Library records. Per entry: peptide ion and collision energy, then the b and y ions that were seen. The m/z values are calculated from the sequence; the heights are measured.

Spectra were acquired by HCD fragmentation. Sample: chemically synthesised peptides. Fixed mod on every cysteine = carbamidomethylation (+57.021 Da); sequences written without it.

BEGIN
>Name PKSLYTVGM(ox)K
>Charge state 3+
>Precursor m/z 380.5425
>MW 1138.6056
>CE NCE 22
m/z | интенсивность | отнесение
351.170 | 100 | y3
450.238 | 79 | y4
551.286 | 63 | y5
690.382 | 21 | b6
276.147 | 17 | y5 2+
225.623 | 16 | y4 2+
295.171 | 11 | b5 2+
589.334 | 11 | b5
345.695 | 8 | b6 2+
147.113 | 6 | y1
426.271 | 6 | b4
521.784 | 6 | y9 2+
226.155 | 5 | b2
294.148 | 4 | y2
357.678 | 4 | y6 2+
395.229 | 4 | b7 2+
313.187 | 3 | b3
497.257 | 2 | b9 2+
714.349 | 2 | y6
END

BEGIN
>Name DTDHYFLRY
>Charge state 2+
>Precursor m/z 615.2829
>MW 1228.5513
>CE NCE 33
m/z | интенсивность | отнесение
761.398 | 100 | y5
598.335 | 80 | y4
449.732 | 51 | y6 2+
469.168 | 25 | b4
898.457 | 25 | y6
507.246 | 18 | y7 2+
524.746 | 17 | b8 2+
557.769 | 15 | y8 2+
1013.484 | 15 | y7
451.266 | 14 | y3
632.231 | 12 | b5
338.182 | 10 | y2
779.299 | 9 | b6
217.082 | 7 | b2
892.384 | 4 | b7
182.081 | 3 | y1
235.088 | 1 | b4 2+
332.109 | 1 | b3
END

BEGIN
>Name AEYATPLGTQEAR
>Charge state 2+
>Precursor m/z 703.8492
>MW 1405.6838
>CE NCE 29
m/z | интенсивность | отнесение
871.463 | 100 | y8
972.511 | 21 | y9
364.150 | 20 | b3
201.087 | 15 | b2
661.326 | 13 | y6
436.235 | 12 | y8 2+
1043.548 | 12 | y10
435.187 | 9 | b4
536.235 | 8 | b5
486.759 | 7 | y9 2+
774.410 | 5 | y7
1206.611 | 5 | y11
246.156 | 4 | y2
175.119 | 3 | y1
604.305 | 3 | y5
503.257 | 2 | y4
375.199 | 1 | y3
END

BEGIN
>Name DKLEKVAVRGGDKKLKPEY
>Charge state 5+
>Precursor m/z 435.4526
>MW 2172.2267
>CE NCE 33
m/z | интенсивность | отнесение
182.081 | 100 | y1
408.177 | 89 | y3
453.276 | 76 | y7 2+
357.213 | 45 | b3
423.570 | 34 | b12 3+
244.129 | 32 | b2
486.256 | 28 | b4
487.612 | 25 | y13 3+
536.271 | 25 | y4
649.356 | 25 | y5
520.635 | 20 | y14 3+
614.351 | 18 | b5
777.451 | 18 | y6
577.338 | 15 | b11 2+
389.229 | 11 | y6 2+
385.228 | 9 | b11 3+
563.333 | 8 | y15 3+
634.852 | 8 | b12 2+
730.915 | 8 | y13 2+
392.732 | 7 | b7 2+
466.268 | 7 | b13 3+
508.967 | 7 | b14 3+
784.456 | 7 | b7
311.124 | 5 | y2
520.317 | 5 | b9 2+
695.396 | 4 | y12 2+
780.449 | 4 | y14 2+
307.679 | 2 | b5 2+
347.213 | 2 | b9 3+
END

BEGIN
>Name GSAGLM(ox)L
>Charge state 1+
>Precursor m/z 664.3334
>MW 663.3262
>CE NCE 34
m/z | интенсивность | отнесение
279.137 | 100 | y2
386.203 | 16 | b5
132.102 | 15 | y1
273.119 | 15 | b4
533.239 | 14 | b6
392.221 | 12 | y3
520.280 | 10 | y5
449.243 | 8 | y4
216.098 | 5 | b3
END

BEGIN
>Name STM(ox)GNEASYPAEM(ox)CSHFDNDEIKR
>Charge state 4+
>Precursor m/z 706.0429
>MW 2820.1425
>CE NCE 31
m/z | интенсивность | отнесение
932.901 | 100 | y15 2+
622.270 | 84 | y15 3+
884.375 | 30 | y14 2+
175.119 | 23 | y1
1036.506 | 19 | y8
848.856 | 18 | y13 2+
636.229 | 17 | b6
774.410 | 16 | y6
889.437 | 16 | y7
545.341 | 14 | y4
784.335 | 13 | y12 2+
416.298 | 8 | y3
794.299 | 8 | b8
710.817 | 7 | y11 2+
1014.433 | 7 | y16 2+
1173.565 | 7 | y9
189.087 | 6 | b2
507.187 | 6 | b5
676.624 | 6 | y16 3+
1057.949 | 6 | y17 2+
1260.597 | 6 | y10
303.214 | 5 | y2
587.286 | 5 | y9 2+
660.367 | 4 | y5
707.266 | 4 | b7
1420.627 | 4 | y11
336.122 | 3 | b3
630.802 | 3 | y10 2+
957.362 | 3 | b9
393.144 | 2 | b4
518.757 | 2 | y8 2+
589.919 | 2 | y14 3+
387.709 | 1 | y6 2+
END

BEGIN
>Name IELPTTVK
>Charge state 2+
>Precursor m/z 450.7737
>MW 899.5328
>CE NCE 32
m/z | интенсивность | отнесение
545.329 | 100 | y5
243.134 | 97 | b2
658.413 | 86 | y6
787.456 | 49 | y7
347.229 | 16 | y3
448.277 | 10 | y4
147.113 | 8 | y1
273.168 | 8 | y5 2+
246.181 | 7 | y2
329.710 | 3 | y6 2+
356.218 | 3 | b3
END

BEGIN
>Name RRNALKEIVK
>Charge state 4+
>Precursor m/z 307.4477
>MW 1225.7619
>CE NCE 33
m/z | интенсивность | отнесение
147.113 | 100 | y1
249.648 | 94 | b4 2+
370.238 | 93 | b6 2+
214.130 | 77 | b3 2+
246.181 | 59 | y2
306.190 | 39 | b5 2+
434.759 | 34 | b7 2+
290.175 | 23 | b7 3+
157.108 | 17 | b2 2+
498.290 | 14 | b4
611.374 | 13 | b5
359.265 | 10 | y3
313.210 | 7 | b2
427.252 | 7 | b3
488.308 | 7 | y4
491.301 | 3 | b8 2+
327.870 | 1 | b8 3+
739.469 | 1 | b6
END

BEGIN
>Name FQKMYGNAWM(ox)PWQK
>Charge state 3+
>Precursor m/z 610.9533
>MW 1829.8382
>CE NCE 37
m/z | интенсивность | отнесение
558.303 | 100 | y4
275.171 | 30 | y2
276.134 | 29 | b2
461.251 | 24 | y3
705.339 | 24 | y5
147.113 | 22 | y1
535.270 | 9 | b4
891.418 | 7 | y6
940.435 | 7 | b8
279.655 | 6 | y4 2+
404.229 | 5 | b3
755.354 | 5 | b6
778.363 | 4 | y12 2+
962.455 | 4 | y7
353.173 | 3 | y5 2+
446.213 | 3 | y6 2+
698.333 | 3 | b5
378.181 | 2 | b6 2+
435.202 | 2 | b7 2+
869.397 | 2 | b7
470.721 | 1 | b8 2+
1126.514 | 1 | b9
END

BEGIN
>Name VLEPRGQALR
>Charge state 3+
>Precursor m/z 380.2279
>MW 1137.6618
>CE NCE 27
m/z | интенсивность | отнесение
399.241 | 100 | y7 2+
520.304 | 73 | y9 2+
463.762 | 41 | y8 2+
213.160 | 8 | b2
175.119 | 6 | y1
390.722 | 6 | b7 2+
544.320 | 3 | y5
780.436 | 2 | b7
END

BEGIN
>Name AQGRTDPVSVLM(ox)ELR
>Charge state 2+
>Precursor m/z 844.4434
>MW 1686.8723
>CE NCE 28
m/z | интенсивность | отнесение
629.300 | 100 | b6
1059.587 | 64 | y9
288.203 | 20 | y2
175.119 | 9 | y1
1400.684 | 9 | b13
514.273 | 5 | b5
413.226 | 4 | b4
825.421 | 4 | b8
1011.522 | 3 | b10
1124.606 | 3 | b11
1513.768 | 3 | b14
200.103 | 2 | b2
636.324 | 2 | b12 2+
700.846 | 2 | b13 2+
863.466 | 2 | y7
1275.661 | 2 | y11
744.896 | 1 | y13 2+
1174.614 | 1 | y10
END